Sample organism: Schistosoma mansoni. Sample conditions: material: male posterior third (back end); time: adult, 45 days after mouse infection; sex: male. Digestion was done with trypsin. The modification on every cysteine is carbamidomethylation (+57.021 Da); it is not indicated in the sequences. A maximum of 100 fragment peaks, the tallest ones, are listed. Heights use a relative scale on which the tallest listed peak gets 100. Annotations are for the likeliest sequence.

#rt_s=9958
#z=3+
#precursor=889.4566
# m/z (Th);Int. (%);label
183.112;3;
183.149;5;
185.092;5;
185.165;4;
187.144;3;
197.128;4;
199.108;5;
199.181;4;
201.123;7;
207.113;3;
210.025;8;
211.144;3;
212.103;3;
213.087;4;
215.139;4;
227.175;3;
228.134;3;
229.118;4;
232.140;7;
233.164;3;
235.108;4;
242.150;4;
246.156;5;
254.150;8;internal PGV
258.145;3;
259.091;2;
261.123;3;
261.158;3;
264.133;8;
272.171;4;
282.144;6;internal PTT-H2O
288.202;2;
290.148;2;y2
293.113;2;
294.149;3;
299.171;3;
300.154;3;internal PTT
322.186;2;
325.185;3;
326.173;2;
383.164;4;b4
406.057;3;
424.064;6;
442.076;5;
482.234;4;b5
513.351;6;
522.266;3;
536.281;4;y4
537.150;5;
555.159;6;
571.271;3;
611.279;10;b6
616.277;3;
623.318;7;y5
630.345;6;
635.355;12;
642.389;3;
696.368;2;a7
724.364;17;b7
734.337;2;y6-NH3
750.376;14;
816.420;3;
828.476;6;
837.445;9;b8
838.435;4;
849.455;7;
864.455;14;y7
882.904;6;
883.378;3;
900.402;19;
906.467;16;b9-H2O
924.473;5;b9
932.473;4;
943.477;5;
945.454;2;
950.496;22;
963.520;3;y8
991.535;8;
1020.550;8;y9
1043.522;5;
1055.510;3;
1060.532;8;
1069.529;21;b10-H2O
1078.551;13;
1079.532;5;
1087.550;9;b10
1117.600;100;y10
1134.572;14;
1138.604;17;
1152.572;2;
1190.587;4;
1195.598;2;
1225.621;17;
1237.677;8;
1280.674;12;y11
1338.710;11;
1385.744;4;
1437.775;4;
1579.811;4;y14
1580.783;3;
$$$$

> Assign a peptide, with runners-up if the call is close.
TSHGVELISYPTTYPGVIQSFVDR [near certain, 99%]

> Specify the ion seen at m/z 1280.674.
For m/z 1280.674, the assignment is y11: the last 11 residues (YPGVIQSFVDR), charge 1+.

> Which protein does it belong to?
Dipeptidyl peptidase 3 (G4VG40), residues 672 to 695.

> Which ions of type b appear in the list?
b4, b5, b6, b7, b8, b9 and b10.

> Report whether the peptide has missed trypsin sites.
Zero missed sites.